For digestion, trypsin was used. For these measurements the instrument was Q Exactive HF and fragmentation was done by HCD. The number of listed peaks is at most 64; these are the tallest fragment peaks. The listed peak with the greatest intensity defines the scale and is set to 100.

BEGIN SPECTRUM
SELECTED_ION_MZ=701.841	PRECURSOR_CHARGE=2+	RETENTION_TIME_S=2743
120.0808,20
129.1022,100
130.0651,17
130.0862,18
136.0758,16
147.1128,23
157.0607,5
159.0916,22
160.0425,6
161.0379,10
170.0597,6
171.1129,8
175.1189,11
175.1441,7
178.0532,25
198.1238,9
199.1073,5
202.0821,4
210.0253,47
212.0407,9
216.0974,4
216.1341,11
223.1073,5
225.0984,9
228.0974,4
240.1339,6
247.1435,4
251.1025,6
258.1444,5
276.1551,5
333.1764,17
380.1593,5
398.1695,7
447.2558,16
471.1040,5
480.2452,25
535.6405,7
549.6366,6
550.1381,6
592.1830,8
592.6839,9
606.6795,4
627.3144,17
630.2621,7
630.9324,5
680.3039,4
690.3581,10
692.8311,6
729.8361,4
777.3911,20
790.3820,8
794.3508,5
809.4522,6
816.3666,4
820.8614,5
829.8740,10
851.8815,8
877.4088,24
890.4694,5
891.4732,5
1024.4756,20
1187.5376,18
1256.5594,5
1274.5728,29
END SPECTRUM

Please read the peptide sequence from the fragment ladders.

The precursor at m/z 701.841 with charge 2+ has a neutral mass of 1401.667 Da.

y series | from C-terminus | start H2O + H+ (19.018):
y1 147.1128: +128.0950 = K
y2 276.1551: +129.0423 = E
y3 333.1764: +57.0213 = G
y4 480.2452: +147.0688 = F
y5 627.3144: +147.0692 = F
y6 790.3820: +163.0676 = Y
y7 877.4088: +87.0268 = S
y8 1024.4756: +147.0668 = F
y9 1187.5376: +163.0620 = Y
y10 1274.5728: +87.0352 = S
From: last y ion; to: whole peptide (MH+); difference: 128.10 = K

b series from the N-terminal end, starting value H+ (1.007):
b2 216.1341: +215.1268 = a gap, perhaps K + S
b? 1256.5594: +1040.4253 = a gap (residues unknown)
Subtract the last b ion from the whole peptide (MH+, less water): 128.10 = K

Record: peptide KSYFSYFFGEK, matched; mass 1401.661 Da, calculated.

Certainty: almost certain
Identified fragments: 120.0808 Imm-F; 129.1022 y1-H2O+; 130.0862 y1-NH3+; 136.0758 Imm-Y; 147.1128 y1+; 198.1238 b2-H2O+; 199.1073 b2-NH3+; 216.1341 b2+; 258.1444 y2-H2O+; 276.1551 y2+; 333.1764 y3+; 380.1593 internal-SYF-H2O; 398.1695 internal-SYF; 480.2452 y4+; 627.3144 y5+; 692.8311 p-H2O++; 790.3820 y6+; 877.4088 y7+; 1024.4756 y8+; 1187.5376 y9+; 1256.5594 b10+; 1274.5728 y10+